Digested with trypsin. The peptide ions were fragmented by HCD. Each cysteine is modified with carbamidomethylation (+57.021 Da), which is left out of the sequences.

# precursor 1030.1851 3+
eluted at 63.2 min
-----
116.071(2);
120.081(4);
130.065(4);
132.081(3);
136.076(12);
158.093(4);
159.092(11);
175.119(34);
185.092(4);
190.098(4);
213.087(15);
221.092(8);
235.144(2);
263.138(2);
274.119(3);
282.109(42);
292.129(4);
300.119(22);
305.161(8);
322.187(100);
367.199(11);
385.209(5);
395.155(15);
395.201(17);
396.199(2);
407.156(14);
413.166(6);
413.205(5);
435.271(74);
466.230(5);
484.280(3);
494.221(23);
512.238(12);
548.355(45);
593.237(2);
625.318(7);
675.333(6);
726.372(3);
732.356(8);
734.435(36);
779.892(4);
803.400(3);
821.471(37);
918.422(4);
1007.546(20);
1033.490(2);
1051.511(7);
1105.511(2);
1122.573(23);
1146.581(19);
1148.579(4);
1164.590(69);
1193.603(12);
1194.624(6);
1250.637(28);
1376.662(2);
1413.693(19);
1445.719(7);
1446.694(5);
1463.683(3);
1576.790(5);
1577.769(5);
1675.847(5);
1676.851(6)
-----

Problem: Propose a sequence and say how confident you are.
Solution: [Gln->pyro-Glu]-QEATVLTSHTLPDSLVYGADWSWLLFR
Certainty: very high, 99%

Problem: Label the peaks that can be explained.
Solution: y1 = 175.12 | y2 = 322.19 | y3 = 435.27 | y4 = 548.36 | y5 = 734.44 | y6 = 821.47 | y7 = 1007.55 | y8 = 1122.57 | y9 = 1193.60 | y10 = 1250.64 | y11 = 1413.69 | b4 = 413.17 | b5 = 512.24 | b6 = 625.32 | b7 = 726.37 | b10 = 1051.51 | b11 = 1164.59 | b13 = 1376.66 | b14 = 1463.68 | b14(2+) = 732.36 | b15 = 1576.79 | b16 = 1675.85 | y1-NH3 = 158.09 | y2-NH3 = 305.16 | b4-H2O = 395.16 | b5-H2O = 494.22 | b10-H2O = 1033.49 | b11-H2O = 1146.58 | b14-NH3 = 1446.69 | b15-H2O(2+) = 779.89 | a2 = 213.09 | YG internal = 221.09 | VY-CO internal = 235.14 | VY internal = 263.14 | WS internal = 274.12 | PDS-H2O internal = 282.11 | YGA internal = 292.13 | PDS internal = 300.12 | YGAD internal = 407.16 | LPDS internal = 413.21 | PDSLVY internal = 675.33 | F immonium = 120.08 | Y immonium = 136.08 | W immonium = 159.09 | b16 13C = 1676.85

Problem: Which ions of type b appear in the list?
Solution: b4, b5, b6, b7, b10, b11, b13, b14, b15 and b16.

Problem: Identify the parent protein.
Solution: Diphthine methyltransferase (DPH7, Q9BTV6), residues 320 to 346.

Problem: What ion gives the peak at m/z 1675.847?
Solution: At m/z 1675.847 the ion is b16, which denotes the first 16 residues (QEATVLTSHTLPDSLV), charge 1+.

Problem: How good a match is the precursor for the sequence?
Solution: Calc. m/z 1030.1853, error -0.2 ppm.